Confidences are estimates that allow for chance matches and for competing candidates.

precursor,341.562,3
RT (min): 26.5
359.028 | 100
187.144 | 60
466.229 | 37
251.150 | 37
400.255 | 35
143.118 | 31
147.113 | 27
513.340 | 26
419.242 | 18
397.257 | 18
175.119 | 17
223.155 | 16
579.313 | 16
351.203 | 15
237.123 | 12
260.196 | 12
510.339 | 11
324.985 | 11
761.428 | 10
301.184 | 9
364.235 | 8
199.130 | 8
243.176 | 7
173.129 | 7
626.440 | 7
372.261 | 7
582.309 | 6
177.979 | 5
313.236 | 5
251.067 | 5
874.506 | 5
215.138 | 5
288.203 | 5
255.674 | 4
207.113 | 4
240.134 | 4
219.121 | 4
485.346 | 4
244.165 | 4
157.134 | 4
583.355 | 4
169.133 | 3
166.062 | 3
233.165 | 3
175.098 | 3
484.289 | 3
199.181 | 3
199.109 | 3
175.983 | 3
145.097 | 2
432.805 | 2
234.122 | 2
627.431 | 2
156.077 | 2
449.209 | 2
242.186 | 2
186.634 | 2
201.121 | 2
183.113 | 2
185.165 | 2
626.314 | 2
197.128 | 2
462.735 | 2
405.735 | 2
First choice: GTK[+14.0157]VILHLK (0.90)
Modified residues: methylation on K3; Molecular formula: C48H87N13O11; Intensity explained: 25%; Cleavages seen: 7 of 8; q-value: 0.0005; Measured neutral mass: 1021.664 Da
Interpreted peaks: y1 at 147.113, y2 at 260.196, y3 at 397.257, y3(2+) at 199.130, y4 at 510.339, y4(2+) at 255.674, y7(2+) at 432.805, b3 at 301.184, b4 at 400.255, b5 at 513.340, y2-H2O at 242.186, a4 at 372.261, a5 at 485.346, int ILH at 364.235

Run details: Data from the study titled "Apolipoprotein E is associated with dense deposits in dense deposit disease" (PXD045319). Taxon: Homo sapiens. Experimental condition: material: laser-microdissected glomeruli (FFPE kidney biopsy); clinical group: C3 glomerulonephritis. The digest was prepared with trypsin.